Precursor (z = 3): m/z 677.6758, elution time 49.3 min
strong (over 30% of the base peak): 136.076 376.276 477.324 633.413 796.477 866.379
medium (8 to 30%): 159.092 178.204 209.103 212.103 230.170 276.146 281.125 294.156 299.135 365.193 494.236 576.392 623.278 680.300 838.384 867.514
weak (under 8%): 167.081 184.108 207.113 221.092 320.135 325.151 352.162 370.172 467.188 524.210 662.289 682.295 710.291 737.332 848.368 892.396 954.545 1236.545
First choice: GVHAEEGWPNSAYGVTK(tmt)
Confidence: 99%
Molecular formula: C88[13C]4H136N23[15N]O28
Theoretical neutral mass: 2030.0060 Da
Mass error: -0.2 ppm
Backbone bonds with an ion: 13 of 16
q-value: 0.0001
From protein: Carbonyl reductase [NADPH] 1 (Cbr1, P48758)
Position in protein: 182-198
Protein's organism: Mus musculus
Order not shown by the fragments: G1-H3, P9-N10
Peak assignments: y2 at 477.32, y4 at 633.41, b8 at 866.38, y5 at 796.48, y1 at 376.28, imm(Y) at 136.08, a8 at 838.38, b7 at 680.30, internal PNS-H2O at 281.13, internal PN at 212.10, y3 at 576.39, whole tag at 230.17, b3 at 294.16, internal PNS at 299.14, imm(W) at 159.09, b5 at 494.24, b4 at 365.19, b6 at 623.28, b3-H2O at 276.15, internal HA at 209.10, y6 at 867.51, b8-H2O at 848.37, internal YG at 221.09, y7 at 954.55, internal HAEE at 467.19, internal PN-CO at 184.11, internal PNSA at 370.17, b7-H2O at 662.29

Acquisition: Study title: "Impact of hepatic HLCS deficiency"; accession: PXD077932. The origin of the sample is Mus musculus. Experimental condition: run type: fraction series; material: liver; genotype: Hlcs floxed; time: 24 h fasted; tmt mix: eGFP-injected control and iCre-injected Hlcs liver knockout; fraction: 19. Cleaved with trypsin. The peptide ions were fragmented by HCD; the mass spectrometer was Orbitrap Fusion Lumos.